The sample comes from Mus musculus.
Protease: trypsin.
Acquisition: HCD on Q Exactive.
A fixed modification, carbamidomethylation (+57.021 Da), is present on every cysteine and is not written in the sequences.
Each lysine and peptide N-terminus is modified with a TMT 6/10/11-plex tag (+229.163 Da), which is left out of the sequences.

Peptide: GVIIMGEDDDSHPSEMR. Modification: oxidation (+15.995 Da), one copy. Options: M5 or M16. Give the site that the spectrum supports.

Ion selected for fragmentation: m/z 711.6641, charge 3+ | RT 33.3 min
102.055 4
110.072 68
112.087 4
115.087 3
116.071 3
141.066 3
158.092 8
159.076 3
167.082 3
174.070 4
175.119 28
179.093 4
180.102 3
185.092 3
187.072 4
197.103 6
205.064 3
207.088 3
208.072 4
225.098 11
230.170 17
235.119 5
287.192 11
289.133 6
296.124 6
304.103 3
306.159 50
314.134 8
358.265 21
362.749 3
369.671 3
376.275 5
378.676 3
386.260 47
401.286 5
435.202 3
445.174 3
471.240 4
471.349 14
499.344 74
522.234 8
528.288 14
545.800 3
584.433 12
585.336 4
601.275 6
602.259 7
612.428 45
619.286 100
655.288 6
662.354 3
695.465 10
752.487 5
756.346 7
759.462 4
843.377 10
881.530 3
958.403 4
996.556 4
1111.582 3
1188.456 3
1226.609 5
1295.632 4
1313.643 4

The modification sits at M5, so the peptide is GVIIM(+15.99)GEDDDSHPSEMR. Checked against y2+ at 306.159, y5+ at 619.286 and y7+ at 843.377: M5 fits, no fit for M16.

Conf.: high, 99%
What each peak is: 175.119 = y1+ | 306.159 = y2+ | 435.202 = y3+ | 522.234 = y4+ | 619.286 = y5+ | 756.346 = y6+ | 378.676 = y6++ | 843.377 = y7+ | 958.403 = y8+ | 1188.456 = y10+ | 287.192 = b1+ | 386.260 = b2+ | 499.344 = b3+ | 612.428 = b4+ | 759.462 = b5+ | 158.092 = y1-NH3+ | 289.133 = y2-NH3+ | 601.275 = y5-H2O+ | 602.259 = y5-NH3+ | 369.671 = y6-H2O++ | 695.465 = b5-CH4SO+ | 752.487 = b6-CH4SO+ | 881.530 = b7-CH4SO+ | 996.556 = b8-CH4SO+ | 1111.582 = b9-CH4SO+ | 1226.609 = b10-CH4SO+ | 1313.643 = b11-CH4SO+ | 358.265 = a2+ | 471.349 = a3+ | 584.433 = a4+ | 159.076 = internal-GE-CO | 167.082 = internal-PS-H2O | 185.092 = internal-PS | 187.072 = internal-GE | 197.103 = internal-SH-CO | 205.064 = internal-M(+15.99)G | 207.088 = internal-SH-H2O | 225.098 = internal-SH | 235.119 = internal-HP | 296.124 = internal-PSE-H2O | 314.134 = internal-PSE | 445.174 = internal-PSEM | 102.055 = immonium E | 110.072 = immonium H | 112.087 = immonium R-NH3 | 230.170 = tag ion